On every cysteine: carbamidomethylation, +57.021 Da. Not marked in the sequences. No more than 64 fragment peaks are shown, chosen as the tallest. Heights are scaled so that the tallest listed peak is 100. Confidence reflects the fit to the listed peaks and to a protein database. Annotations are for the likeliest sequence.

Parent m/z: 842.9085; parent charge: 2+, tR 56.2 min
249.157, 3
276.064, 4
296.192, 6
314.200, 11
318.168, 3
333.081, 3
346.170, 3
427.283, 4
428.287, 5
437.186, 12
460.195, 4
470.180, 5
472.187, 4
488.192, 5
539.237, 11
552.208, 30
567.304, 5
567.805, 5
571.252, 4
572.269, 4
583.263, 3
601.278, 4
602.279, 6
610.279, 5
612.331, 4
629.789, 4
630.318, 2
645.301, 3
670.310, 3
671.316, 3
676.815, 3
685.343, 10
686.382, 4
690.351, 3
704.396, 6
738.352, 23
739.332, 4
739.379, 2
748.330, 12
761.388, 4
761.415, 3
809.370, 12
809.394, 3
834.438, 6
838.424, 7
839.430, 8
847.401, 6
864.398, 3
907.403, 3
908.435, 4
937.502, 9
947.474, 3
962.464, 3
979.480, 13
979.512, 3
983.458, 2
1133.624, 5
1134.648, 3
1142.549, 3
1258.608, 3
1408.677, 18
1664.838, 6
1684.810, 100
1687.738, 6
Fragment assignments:
ion	m/z
y(4)	539.237
y(7) +VTV	838.424
y(8) +V	937.502
y(10) +PV	1133.624
y(10)++	567.304
y(12) +CD	1408.677
y(13)++ +L	761.388
b(3) +YLC	437.186
b(4) +D	552.208
b(6) +PV	748.330
b(7) +V	847.401
a(2)	249.157
int CDPV	472.187
y(10)++ iso1	567.805
y(7) iso1	839.430
Best candidate: YLCDPVVVTVDNYK [very strong, 99%]
Mods: only the fixed ones
Calculated monoisotopic mass: 1683.8178 Da
Precursor error: -9.1 ppm
Bonds covered: 7 of 13
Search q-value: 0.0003
Termini: one end was not made by the enzyme
Order taken from the database: P5-V6, V8-V10, D11-K14

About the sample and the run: Proteolysis was carried out with trypsin.